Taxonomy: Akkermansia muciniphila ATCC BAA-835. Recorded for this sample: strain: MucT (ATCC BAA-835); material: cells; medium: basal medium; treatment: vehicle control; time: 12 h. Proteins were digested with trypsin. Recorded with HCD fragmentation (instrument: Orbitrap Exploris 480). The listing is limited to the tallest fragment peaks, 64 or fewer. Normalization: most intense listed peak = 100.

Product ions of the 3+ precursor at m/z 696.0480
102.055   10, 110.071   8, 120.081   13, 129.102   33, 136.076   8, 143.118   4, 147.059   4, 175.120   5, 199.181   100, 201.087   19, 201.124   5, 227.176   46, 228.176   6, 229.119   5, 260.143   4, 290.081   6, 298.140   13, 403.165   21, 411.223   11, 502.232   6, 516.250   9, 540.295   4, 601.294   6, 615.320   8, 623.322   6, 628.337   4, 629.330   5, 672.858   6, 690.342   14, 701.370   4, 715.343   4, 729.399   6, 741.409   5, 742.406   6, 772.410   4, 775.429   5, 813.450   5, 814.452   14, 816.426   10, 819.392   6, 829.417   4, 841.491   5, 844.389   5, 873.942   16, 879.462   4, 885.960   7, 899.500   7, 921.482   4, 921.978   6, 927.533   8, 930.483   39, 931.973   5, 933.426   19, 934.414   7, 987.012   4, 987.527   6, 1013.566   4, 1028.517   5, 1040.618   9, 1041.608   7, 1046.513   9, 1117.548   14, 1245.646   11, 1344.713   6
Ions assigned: 102.055 (imm E), 199.181 (a2), 201.087 (y2-H2O), 201.124 (int(LD-CO)), 227.176 (b2), 229.119 (int(LD)), 290.081 (int(DC(+71.04))), 403.165 (int(LDC(+71.04))), 502.232 (int(DC(+71.04)IV)), 516.250 (int(ILDC(+71.04))), 615.320 (y7-H2O), 623.322 (y13++), 629.330 (b5), 672.858 (y14++), 690.342 (y8), 729.399 (y15++), 742.406 (b6), 816.426 (y16++), 819.392 (y9), 841.491 (b7), 873.942 (y17++), 921.482 (y18-H2O++), 921.978 (y18-NH3++), 930.483 (y18++), 933.426 (y10), 987.012 (y19++), 1028.517 (y11-H2O), 1040.618 (b9), 1046.513 (y11), 1117.548 (y12), 1245.646 (y13), 1344.713 (y14)
Match: LILDC(+71.04)IVKAINEGKGASAEA 0.90
Modifications: propionamide on C5
Formula: C90H156N24O30S
Backbone bonds with an ion: 12 of 19
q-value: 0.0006
Protein: Small ribosomal subunit protein uS2 (rpsB, B2UPX6)
Order not fixed by the main ion series: G13-A20